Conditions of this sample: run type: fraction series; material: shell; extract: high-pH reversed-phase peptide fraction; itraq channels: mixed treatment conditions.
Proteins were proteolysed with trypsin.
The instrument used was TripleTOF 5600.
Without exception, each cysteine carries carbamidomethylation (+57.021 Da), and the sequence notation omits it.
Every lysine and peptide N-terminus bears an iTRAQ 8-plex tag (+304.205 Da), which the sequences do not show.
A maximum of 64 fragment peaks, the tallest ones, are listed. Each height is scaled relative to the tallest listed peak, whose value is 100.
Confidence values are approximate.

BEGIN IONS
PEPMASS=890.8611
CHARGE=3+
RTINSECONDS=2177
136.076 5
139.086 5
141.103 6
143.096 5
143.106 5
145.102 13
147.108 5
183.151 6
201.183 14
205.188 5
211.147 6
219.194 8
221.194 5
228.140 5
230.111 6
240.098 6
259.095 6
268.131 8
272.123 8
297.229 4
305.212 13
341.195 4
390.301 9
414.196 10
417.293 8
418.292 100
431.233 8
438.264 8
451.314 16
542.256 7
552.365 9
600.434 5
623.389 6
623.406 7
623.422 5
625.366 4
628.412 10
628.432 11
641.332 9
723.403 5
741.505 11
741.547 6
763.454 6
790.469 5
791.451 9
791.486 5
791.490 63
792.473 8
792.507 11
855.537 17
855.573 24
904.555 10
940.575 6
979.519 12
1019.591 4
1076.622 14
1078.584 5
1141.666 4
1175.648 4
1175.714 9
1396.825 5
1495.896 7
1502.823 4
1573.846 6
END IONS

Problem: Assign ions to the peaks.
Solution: y1 = 451.31; y2 = 552.37; y3 = 623.41; y5 = 791.49; y7 = 1019.59; y8 = 1076.62; y9 = 1175.71; b1 = 418.29; b3 = 628.43; b4 = 741.51; b5 = 855.57; b10 = 1396.83; b11 = 1495.90; a1 = 390.30; a3 = 600.43; internal-TQ = 230.11; internal-VGD = 272.12; internal-PSTQ = 414.20; internal-PSTQQ = 542.26; intact tag = 305.21

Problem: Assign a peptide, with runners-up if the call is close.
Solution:
1) IPIINPSTQQVVGDIPAATK (prob. 99%)

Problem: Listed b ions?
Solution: b1, b3, b4, b5, b10 and b11.

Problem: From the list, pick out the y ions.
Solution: y1, y2, y3, y5, y7, y8 and y9.

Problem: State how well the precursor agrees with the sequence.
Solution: Calculated m/z: 890.8599; error: +1.4 ppm.